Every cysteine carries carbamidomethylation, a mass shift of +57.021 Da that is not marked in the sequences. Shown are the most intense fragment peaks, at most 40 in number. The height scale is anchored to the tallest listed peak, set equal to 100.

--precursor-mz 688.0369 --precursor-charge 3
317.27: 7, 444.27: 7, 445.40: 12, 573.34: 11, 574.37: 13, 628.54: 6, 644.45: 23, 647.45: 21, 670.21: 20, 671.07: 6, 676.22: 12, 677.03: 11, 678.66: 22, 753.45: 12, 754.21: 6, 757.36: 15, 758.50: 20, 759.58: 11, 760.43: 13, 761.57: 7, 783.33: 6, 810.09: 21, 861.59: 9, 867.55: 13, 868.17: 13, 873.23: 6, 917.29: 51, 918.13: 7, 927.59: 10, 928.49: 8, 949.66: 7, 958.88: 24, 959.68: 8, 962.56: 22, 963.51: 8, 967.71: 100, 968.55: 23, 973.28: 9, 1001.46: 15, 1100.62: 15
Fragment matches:
y3	317.27
y4	445.40
y6	647.45
y7	760.43
y8	861.59
y9	962.56
y14^2	753.45
y15^2	810.09
y16^2	867.55
y17^2	917.29
y18^2	967.71
b4	444.27
b6	628.54
b7	757.36
b9	1001.46
b10	1100.62
y12-18^2	644.45
b18-18^2	949.66
y7 iso1	761.57
y9 iso1	963.51
Possible sequences: {"KTVDIAEDEVTTLSDKGIK": "99%"}
Modifications: none
Calculated mass: 2061.0841 Da
Mass error: +2.3 ppm
Intensity explained: 61%
Bond coverage: 14 of 18
Organism: Anaerotignum neopropionicum
Measured neutral mass: 2061.089 Da

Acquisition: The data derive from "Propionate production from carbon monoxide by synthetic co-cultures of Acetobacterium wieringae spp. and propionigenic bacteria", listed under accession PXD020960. Species listed for the study: Acetobacterium wieringae and Anaerotignum neopropionicum DSM 3847. Cell pellets lysed in SDS buffer with sonication; 60 µg protein run shortly on SDS-PAGE, lane cut into four slices, reduced, alkylated, in-gel trypsin digested, C18 cleanup; nanoLC C18 reversed phase, LTQ-Orbitrap XL positive mode, data-dependent CID MS/MS, label-free quantitation. Sample details: strain: Acetobacterium wieringae strain JM + Anaerotignum neopropionicum DSM 3847; material: cell pellet; treatment: carbon monoxide with 20 mM acetate; medium: basal medium with 1 mM formate, 0.1 g/L yeast extract, 20 mM acetate, CO/N2/CO2 (50:30:20) headspace; time: day 15; extract: SDS lysate, in-gel trypsin digest; fraction: gel slice 1. Digest: trypsin. How were the ions fragmented? By CID. The fragment scans are low resolution (about ±0.5 m/z).